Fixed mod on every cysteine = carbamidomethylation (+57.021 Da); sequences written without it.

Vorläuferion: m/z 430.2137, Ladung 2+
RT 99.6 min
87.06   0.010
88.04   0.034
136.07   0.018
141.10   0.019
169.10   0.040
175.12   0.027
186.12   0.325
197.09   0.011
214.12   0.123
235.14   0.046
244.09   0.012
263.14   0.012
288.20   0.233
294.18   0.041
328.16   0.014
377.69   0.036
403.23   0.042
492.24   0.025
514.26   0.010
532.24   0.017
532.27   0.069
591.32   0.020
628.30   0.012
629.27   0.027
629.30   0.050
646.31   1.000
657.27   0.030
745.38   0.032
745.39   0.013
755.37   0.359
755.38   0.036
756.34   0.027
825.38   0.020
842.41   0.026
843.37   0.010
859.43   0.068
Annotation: {"646.31": "y5", "186.12": "a2", "288.20": "y2", "214.12": "b2", "532.27": "y4", "403.23": "y3", "745.38": "y6", "175.12": "y1", "328.16": "b3", "244.09": "int(NE)", "628.30": "y5-H2O", "197.09": "b2-NH3", "514.26": "y4-H2O"}
Candidates:
#1 NVNEDLR (confidence 99%)
Theoretical neutral mass: 858.4195 Da; Precursor error: -7.8 ppm; Cleavages seen: 6 of 6; Taxon: Helicobacter pylori; Observed mass: 858.413 Da

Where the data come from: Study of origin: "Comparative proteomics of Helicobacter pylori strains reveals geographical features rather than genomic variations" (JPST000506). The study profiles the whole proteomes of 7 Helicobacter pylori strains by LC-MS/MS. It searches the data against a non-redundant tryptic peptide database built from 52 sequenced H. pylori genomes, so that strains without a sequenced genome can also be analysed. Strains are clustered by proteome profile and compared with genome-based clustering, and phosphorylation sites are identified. Sample details: organism: Helicobacter pylori. For digestion, trypsin was used.